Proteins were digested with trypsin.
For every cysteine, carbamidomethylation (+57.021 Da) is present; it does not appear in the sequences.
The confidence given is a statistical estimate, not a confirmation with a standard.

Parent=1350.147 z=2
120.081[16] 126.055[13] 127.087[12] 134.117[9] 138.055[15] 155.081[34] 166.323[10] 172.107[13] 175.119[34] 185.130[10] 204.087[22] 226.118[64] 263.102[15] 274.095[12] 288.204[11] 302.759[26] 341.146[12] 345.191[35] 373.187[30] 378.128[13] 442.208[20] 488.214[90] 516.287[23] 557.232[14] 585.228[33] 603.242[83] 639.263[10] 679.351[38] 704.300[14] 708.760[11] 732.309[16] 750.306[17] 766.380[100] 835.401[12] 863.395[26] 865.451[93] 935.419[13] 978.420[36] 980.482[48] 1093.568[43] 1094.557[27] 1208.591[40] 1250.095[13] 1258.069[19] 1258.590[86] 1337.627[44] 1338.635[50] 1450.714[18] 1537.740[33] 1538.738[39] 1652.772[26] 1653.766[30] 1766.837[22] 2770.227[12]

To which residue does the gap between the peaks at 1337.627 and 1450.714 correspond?
The spacing comes out at 113.087. That corresponds to leucine or isoleucine (L/I), residue mass 113.084.

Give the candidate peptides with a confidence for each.
IAPGAFDDFLDSLEDLDVSYNNLR, probability 99%

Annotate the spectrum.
[(120.081, "Imm-F"), (175.119, "y1"), (185.130, "b2"), (226.118, "int(APG)"), (288.204, "y2"), (373.187, "int(PGAF)"), (378.128, "int(FDD)"), (488.214, "int(PGAFD)"), (516.287, "y4"), (603.242, "int(PGAFDD)"), (679.351, "y5"), (766.380, "y6"), (865.451, "y7"), (980.482, "y8"), (1093.568, "y9"), (1208.591, "y10"), (1258.069, "y22++"), (1337.627, "y11"), (1338.635, "y11 13C"), (1450.714, "y12"), (1537.740, "y13"), (1538.738, "y13 13C"), (1652.772, "y14"), (1653.766, "y14 13C")]